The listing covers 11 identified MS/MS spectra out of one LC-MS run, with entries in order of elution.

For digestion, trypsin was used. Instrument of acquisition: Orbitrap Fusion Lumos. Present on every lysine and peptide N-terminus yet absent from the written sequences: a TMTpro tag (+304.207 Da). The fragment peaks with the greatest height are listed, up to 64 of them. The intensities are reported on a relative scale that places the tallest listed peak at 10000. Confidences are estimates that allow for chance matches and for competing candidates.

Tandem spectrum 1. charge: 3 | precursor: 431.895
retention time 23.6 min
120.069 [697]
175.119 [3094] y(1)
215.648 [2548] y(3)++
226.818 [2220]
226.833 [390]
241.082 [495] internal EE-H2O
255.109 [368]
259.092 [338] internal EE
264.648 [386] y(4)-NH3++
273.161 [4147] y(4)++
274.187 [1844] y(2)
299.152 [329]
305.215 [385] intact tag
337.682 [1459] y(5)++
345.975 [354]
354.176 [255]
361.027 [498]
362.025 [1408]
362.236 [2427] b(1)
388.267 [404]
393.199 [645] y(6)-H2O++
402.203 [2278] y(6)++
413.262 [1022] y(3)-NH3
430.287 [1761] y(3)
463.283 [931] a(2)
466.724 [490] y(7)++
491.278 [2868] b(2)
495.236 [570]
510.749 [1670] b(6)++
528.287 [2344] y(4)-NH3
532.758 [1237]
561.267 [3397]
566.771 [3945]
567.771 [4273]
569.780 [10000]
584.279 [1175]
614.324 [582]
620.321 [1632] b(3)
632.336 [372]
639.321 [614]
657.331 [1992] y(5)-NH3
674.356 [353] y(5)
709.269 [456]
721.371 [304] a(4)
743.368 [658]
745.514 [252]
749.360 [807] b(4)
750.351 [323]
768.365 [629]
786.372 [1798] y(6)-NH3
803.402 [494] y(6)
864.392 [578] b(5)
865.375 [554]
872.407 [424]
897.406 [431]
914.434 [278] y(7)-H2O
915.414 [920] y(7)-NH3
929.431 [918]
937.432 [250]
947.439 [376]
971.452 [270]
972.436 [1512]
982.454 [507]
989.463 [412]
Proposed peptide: GEEEDRVR
Est. probability: 0.99

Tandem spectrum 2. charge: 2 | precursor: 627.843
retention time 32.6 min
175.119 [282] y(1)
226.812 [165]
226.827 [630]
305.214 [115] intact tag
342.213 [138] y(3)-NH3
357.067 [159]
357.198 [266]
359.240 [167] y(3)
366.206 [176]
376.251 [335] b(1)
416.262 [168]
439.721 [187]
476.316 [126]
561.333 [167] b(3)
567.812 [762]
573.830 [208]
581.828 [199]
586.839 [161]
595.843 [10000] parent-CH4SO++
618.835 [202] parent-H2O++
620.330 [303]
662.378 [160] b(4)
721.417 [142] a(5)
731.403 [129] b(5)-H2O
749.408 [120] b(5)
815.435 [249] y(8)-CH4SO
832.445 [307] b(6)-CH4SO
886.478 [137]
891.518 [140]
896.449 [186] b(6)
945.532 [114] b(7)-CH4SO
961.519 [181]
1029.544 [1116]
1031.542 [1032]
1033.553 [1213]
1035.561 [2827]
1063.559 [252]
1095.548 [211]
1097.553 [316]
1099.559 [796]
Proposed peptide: AGQTSM[+15.9949]IAR
Est. probability: 0.90

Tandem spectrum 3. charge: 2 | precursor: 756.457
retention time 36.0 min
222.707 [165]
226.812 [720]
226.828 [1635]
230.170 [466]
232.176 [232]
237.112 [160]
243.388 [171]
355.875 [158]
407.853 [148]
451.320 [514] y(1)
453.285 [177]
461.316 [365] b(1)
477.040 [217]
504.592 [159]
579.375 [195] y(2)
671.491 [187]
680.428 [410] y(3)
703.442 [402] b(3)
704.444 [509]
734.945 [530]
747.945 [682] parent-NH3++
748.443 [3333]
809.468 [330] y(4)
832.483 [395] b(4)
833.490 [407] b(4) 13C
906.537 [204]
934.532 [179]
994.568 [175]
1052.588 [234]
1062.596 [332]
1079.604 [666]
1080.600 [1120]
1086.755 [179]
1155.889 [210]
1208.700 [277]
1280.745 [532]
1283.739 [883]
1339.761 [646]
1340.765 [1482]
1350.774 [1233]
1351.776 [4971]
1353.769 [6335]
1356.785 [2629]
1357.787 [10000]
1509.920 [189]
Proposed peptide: RIEETQK
Est. probability: 0.90

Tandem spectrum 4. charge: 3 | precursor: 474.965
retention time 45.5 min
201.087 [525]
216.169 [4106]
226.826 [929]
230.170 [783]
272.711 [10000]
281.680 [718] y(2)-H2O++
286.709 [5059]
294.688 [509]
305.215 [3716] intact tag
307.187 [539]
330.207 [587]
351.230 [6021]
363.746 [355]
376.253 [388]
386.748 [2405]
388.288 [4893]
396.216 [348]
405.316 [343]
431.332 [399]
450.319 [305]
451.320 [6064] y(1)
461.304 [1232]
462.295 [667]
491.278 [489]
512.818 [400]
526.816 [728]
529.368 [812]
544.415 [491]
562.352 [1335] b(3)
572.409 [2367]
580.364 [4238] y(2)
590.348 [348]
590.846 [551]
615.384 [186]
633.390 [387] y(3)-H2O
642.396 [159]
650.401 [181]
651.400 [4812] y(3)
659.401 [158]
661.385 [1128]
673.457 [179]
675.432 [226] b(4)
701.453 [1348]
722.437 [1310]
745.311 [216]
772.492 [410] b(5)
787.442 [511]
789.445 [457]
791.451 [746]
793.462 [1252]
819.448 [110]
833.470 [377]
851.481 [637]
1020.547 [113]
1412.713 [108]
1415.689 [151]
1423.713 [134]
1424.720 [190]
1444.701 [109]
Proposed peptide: SLGLPAEK
Est. probability: 0.98

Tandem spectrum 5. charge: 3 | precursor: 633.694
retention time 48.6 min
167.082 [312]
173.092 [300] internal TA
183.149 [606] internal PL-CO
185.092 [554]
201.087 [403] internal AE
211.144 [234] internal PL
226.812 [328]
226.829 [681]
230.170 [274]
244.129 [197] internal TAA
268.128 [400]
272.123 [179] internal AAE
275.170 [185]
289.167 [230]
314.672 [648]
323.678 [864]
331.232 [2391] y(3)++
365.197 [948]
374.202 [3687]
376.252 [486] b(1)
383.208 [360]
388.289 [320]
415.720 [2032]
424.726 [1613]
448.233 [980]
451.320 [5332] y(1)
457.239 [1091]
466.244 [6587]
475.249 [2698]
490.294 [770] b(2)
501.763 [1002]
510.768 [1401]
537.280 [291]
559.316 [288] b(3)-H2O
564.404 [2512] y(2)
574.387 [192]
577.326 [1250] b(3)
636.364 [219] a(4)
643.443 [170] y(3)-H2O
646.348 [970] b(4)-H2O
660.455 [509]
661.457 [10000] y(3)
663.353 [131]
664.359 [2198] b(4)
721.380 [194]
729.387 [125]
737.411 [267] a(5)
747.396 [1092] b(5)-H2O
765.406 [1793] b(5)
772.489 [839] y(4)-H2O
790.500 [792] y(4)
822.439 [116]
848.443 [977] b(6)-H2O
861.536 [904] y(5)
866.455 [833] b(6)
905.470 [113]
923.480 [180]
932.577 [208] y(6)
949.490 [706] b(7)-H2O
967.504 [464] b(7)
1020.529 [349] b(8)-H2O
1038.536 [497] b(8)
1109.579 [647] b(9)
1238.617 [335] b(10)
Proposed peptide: ANSSTTTAAEPLK
Est. probability: 0.99

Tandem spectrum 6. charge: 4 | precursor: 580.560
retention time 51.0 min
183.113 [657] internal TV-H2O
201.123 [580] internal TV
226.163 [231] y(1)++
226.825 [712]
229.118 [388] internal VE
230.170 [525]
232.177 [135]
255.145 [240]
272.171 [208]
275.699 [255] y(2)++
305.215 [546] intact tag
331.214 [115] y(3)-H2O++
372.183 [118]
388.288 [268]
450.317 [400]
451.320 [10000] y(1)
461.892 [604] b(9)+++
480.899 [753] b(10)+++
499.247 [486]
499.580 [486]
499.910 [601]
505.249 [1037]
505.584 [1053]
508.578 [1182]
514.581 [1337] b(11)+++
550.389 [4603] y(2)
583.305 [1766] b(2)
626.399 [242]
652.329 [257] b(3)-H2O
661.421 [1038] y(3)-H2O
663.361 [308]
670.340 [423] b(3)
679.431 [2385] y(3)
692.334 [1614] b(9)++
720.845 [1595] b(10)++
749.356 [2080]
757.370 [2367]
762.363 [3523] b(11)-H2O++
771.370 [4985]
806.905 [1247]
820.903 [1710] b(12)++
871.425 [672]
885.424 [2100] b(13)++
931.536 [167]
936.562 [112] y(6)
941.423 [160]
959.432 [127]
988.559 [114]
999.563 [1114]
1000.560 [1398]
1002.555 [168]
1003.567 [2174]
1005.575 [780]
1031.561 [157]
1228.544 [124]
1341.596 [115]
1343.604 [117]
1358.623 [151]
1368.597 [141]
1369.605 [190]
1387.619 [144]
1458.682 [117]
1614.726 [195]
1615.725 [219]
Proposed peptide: YDSTHGRFDGTVEVK
Est. probability: 0.99

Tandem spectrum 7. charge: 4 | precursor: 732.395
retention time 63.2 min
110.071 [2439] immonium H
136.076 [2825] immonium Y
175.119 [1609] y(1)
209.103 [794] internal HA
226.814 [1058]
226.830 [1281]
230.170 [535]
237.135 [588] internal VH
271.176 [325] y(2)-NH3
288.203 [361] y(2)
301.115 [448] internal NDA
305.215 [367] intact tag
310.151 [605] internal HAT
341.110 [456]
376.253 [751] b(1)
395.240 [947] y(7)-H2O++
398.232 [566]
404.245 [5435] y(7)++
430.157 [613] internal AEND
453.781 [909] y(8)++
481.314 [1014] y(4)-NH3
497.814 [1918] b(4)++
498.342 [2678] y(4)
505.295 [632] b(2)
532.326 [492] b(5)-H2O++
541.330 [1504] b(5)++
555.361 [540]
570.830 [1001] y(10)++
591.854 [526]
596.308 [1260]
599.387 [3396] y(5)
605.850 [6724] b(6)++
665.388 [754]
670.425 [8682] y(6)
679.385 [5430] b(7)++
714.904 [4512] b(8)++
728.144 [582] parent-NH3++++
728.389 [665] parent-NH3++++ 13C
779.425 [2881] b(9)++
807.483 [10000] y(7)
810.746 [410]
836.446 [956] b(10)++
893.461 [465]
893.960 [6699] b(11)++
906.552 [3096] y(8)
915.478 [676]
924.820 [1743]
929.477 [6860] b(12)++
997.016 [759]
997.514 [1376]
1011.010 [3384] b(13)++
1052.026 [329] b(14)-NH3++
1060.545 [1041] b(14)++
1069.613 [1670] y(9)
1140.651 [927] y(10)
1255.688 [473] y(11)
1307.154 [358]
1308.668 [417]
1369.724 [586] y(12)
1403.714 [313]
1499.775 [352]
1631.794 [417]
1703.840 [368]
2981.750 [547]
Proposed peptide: AEGKSEFAENDAYVHATPLIR
Est. probability: 0.99

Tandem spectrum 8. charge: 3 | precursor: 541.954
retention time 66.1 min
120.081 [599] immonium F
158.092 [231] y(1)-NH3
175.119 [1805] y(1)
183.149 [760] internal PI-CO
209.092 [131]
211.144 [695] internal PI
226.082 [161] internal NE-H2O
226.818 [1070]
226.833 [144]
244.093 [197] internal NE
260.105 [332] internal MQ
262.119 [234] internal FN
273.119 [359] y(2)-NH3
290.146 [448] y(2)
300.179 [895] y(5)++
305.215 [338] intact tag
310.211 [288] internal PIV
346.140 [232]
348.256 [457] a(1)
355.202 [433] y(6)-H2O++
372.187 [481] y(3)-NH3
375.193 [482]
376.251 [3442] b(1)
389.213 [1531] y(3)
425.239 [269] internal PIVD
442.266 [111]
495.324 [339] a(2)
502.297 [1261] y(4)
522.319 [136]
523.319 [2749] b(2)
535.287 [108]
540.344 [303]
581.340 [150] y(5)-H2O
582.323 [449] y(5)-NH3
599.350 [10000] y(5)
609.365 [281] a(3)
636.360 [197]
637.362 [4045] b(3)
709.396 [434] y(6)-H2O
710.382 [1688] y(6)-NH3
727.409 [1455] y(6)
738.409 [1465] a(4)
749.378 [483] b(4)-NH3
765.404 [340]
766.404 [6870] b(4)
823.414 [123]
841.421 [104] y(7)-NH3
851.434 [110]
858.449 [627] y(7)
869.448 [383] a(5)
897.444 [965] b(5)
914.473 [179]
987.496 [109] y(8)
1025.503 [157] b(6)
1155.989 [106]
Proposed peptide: AFNEMQPIVDR
Est. probability: 0.99

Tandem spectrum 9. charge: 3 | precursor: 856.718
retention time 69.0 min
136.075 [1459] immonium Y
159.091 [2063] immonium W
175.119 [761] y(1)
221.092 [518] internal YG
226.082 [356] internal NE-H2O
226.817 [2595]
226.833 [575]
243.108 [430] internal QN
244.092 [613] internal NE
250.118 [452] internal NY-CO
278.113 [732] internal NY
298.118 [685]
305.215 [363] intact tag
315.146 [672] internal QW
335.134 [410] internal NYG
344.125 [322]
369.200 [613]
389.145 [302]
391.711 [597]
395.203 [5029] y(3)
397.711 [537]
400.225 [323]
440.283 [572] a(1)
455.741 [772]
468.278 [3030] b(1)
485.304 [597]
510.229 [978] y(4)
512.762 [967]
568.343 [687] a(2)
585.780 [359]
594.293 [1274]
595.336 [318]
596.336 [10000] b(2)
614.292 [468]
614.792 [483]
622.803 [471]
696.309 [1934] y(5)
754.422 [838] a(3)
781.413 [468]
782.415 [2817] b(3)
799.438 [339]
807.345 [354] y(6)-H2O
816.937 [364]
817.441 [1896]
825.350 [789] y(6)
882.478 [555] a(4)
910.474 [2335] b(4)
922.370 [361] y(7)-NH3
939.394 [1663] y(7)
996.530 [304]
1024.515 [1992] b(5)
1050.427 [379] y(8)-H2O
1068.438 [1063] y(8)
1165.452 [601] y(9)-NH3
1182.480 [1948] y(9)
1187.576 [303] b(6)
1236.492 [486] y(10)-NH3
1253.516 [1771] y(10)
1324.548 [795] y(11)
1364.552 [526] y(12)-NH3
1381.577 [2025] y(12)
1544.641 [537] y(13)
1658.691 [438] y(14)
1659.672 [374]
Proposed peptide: YQWQNYGAANENEWDGYR
Est. probability: 0.99

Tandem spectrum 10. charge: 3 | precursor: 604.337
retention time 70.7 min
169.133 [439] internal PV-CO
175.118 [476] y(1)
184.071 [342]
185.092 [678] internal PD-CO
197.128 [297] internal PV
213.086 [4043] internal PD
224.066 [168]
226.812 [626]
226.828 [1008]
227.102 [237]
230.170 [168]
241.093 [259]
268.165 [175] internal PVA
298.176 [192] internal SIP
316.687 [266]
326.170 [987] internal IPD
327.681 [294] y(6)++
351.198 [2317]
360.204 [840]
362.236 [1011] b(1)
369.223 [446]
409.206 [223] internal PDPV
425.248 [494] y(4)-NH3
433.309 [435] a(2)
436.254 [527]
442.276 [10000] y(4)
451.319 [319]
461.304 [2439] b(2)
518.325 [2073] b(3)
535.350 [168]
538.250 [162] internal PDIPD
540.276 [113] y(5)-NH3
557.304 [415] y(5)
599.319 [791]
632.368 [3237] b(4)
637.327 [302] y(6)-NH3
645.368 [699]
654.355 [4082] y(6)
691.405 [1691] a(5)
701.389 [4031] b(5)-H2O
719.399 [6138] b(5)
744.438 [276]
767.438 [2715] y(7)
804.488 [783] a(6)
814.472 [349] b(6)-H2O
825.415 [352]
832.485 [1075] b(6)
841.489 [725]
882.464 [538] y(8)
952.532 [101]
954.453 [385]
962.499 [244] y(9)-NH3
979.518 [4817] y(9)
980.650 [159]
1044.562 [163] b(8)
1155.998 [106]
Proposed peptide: GVGNSIPDIPDPVAR
Est. probability: 0.99

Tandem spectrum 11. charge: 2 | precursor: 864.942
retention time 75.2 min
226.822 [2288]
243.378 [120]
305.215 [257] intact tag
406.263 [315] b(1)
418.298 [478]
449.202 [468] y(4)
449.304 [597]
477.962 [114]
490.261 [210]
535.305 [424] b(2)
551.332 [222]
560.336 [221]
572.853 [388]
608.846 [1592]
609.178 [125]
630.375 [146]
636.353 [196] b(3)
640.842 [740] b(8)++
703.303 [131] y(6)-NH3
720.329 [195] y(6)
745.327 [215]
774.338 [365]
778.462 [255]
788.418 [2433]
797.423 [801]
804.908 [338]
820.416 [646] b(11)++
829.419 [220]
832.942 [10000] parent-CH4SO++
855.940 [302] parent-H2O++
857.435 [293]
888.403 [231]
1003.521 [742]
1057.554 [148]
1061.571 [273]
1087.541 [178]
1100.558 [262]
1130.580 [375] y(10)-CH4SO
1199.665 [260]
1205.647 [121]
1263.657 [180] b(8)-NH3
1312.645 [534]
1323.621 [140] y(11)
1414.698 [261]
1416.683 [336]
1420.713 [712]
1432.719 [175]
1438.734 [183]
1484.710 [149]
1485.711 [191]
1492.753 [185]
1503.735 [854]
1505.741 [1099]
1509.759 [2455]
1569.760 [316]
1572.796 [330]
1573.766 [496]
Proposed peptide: TETM[+15.9949]ILRDPFDA
Est. probability: 0.90
Probable co-eluting peptide: LPDLVPGEDVTDR (2+), giving 490.26 [y(4)], 630.38 [b(3)], 888.40 [y(8)], 1100.56 [y(10)]